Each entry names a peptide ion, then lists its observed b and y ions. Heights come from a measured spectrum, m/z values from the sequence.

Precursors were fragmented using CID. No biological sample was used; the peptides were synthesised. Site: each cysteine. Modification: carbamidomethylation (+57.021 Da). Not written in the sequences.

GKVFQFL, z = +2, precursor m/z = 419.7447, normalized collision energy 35
132.1019 16 y1
186.1237 40 b2
279.1703 100 y2
280.6632 3 b5²⁺
285.1921 15 b3
354.1974 19 b6²⁺
391.2340 6 y6²⁺
407.2289 43 y3
432.2605 46 b4
554.2973 26 y4
560.3191 80 b5
653.3657 50 y5
707.3875 73 b6

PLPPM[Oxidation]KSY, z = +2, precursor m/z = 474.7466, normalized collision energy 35
182.0812 5 y1
211.1441 31 b2
269.1132 2 y2
308.1969 1 b3
340.6936 1 b6²⁺
369.6782 86 y6²⁺
384.2097 8 b7²⁺
426.2202 6 y7²⁺
641.2963 4 y5
680.3800 3 b6
738.3491 100 y6
767.4120 4 b7

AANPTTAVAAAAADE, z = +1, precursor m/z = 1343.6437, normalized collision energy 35
556.2725 3 b6
618.2729 1 y7
627.3097 8 b7
717.3414 4 y8
726.3781 22 b8
788.3785 3 y9
797.4152 24 b9
868.4523 52 b10
889.4261 1 y10
939.4894 80 b11
1010.5266 100 b12
1081.5636 80 b13
1087.5266 14 y12
1196.5906 61 b14
1201.5696 7 y13

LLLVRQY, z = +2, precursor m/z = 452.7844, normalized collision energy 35
182.0812 4 y1
227.1754 44 b2
310.1397 2 y2
340.2595 25 b3
362.2474 3 b6²⁺
396.2423 2 y6²⁺
439.3279 7 b4
466.2408 17 y3
565.3093 30 y4
595.4290 3 b5
678.3933 100 y5
723.4875 6 b6
791.4774 3 y6

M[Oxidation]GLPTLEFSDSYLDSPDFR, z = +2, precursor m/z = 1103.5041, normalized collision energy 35
318.1482 4 b3
322.1874 15 y2
437.2143 1 y3
516.2487 1 b5
534.2671 16 y4
621.2991 46 y5
629.3327 8 b6
651.2858 1 y11²⁺
736.3260 22 y6
758.3753 9 b7
845.8834 1 y14²⁺
849.4101 24 y7
896.4072 1 y15²⁺
905.4437 11 b8
944.9336 100 y16²⁺
992.4758 6 b9
1001.4756 12 y17²⁺
1012.4734 16 y8
1029.9863 3 y18²⁺
1194.5347 5 b11
1214.5323 10 y10
1301.5645 27 y11
1357.5980 7 b12
1448.6328 37 y12
1470.6821 10 b13
1577.6754 23 y13
1585.7091 26 b14
1672.7411 12 b15
1690.7595 9 y14
1791.8071 1 y15
1884.8208 5 b17
1888.8600 42 y16

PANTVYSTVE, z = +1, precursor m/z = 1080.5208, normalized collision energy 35
384.1878 11 b4
483.2562 33 b5
598.2719 7 y5
646.3195 63 b6
697.3403 11 y6
733.3515 33 b7
798.3880 78 y7
834.3992 41 b8
912.4309 7 y8
933.4677 100 b9

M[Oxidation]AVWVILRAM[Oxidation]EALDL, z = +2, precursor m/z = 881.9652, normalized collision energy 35
318.1482 4 b3
360.2129 2 y3
431.2500 2 y4
504.2275 5 b4
524.2788 2 y9²⁺
560.2926 5 y5
580.8208 2 y10²⁺
602.3225 4 b10²⁺
603.2960 6 b5
666.8438 16 b11²⁺
702.3623 100 b12²⁺
707.3280 8 y6
716.3800 10 b6
723.3947 9 y12²⁺
758.9044 60 b13²⁺
772.9289 2 y13²⁺
778.3651 11 y7
808.4474 10 y14²⁺
816.4178 95 b14²⁺
829.4641 16 b7
934.4662 14 y8
985.5652 21 b8
1047.5503 8 y9
1056.6023 16 b9
1160.6344 10 y10
1203.6377 21 b10
1259.7028 6 y11
1332.6803 12 b11
1403.7174 12 b12
1445.7821 7 y12
1516.8015 2 b13

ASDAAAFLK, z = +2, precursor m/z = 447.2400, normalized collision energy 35
147.1128 5 y1
159.0764 23 b2
260.1969 6 y2
274.1034 16 b3
345.1405 23 b4
368.2054 7 y7²⁺
407.2653 14 y3
411.7214 10 y8²⁺
416.1776 18 b5
478.3024 28 y4
487.2147 8 b6
549.3395 49 y5
620.3766 30 y6
634.2831 5 b7
735.4036 100 y7
747.3672 11 b8
822.4356 8 y8

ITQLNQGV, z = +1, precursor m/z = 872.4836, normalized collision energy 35
303.1663 3 y3
343.1976 8 b3
417.2092 21 y4
456.2816 13 b4
530.2933 18 y5
570.3246 39 b5
658.3519 29 y6
698.3832 100 b6
755.4046 30 b7
759.3995 7 y7

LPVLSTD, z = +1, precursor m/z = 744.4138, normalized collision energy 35
211.1441 4 b2
235.0925 9 y2
310.2125 100 b3
322.1245 5 y3
423.2966 91 b4
435.2086 26 y4
510.3286 65 b5
534.2770 9 y5
611.3763 36 b6
631.3297 42 y6

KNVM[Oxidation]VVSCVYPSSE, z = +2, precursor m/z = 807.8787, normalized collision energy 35
235.0925 1 y2
322.1245 1 y3
419.1772 55 y4
489.2490 1 b4
582.2406 28 y5
588.3174 6 b5
598.7938 3 b10²⁺
647.3201 4 b11²⁺
681.3090 2 y6
687.3858 21 b6
690.8361 3 b12²⁺
734.3522 8 b13²⁺
774.4178 5 b7
841.3397 3 y7
928.3717 17 y8
934.4485 3 b8
1027.4401 6 y9
1033.5168 31 b9
1126.5085 2 y10
1196.5802 100 b10
1380.6650 1 b12